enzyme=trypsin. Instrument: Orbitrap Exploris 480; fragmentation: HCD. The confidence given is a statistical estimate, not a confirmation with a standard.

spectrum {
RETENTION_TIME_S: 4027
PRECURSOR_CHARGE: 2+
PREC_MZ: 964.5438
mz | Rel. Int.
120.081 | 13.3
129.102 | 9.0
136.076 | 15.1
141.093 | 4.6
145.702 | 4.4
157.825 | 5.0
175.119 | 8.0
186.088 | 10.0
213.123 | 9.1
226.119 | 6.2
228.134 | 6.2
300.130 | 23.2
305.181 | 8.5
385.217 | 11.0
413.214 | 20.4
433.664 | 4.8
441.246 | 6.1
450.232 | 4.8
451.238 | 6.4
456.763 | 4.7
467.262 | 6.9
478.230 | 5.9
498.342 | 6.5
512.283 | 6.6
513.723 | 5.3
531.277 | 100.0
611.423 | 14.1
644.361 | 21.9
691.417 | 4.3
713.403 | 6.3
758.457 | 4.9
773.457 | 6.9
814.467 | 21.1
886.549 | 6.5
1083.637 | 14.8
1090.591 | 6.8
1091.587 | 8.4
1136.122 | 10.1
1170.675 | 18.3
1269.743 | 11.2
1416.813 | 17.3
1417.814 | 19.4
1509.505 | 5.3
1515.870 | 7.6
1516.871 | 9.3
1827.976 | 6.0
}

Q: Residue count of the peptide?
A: Length: 19 residues.

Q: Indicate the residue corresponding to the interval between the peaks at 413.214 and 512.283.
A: Difference 99.069, in line with valine (V) (residue mass 99.068).

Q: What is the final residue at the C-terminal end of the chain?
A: It is lysine (K).

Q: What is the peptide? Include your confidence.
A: ANNLVFVSGVLGLIPETGK
Certainty: confident

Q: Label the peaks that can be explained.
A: 120.081 (F immonium), 129.102 (y1-H2O), 186.088 (b2), 228.134 (int NL), 300.130 (b3), 305.181 (y3), 385.217 (a4), 413.214 (b4), 441.246 (int NNLV), 512.283 (b5), 531.277 (y5), 644.361 (y6), 814.467 (y8), 1083.637 (y11), 1170.675 (y12), 1269.743 (y13), 1416.813 (y14), 1417.814 (y14 iso1), 1515.870 (y15), 1516.871 (y15 iso1)

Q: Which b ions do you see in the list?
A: b2, b3, b4 and b5.

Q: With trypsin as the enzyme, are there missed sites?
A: None were missed.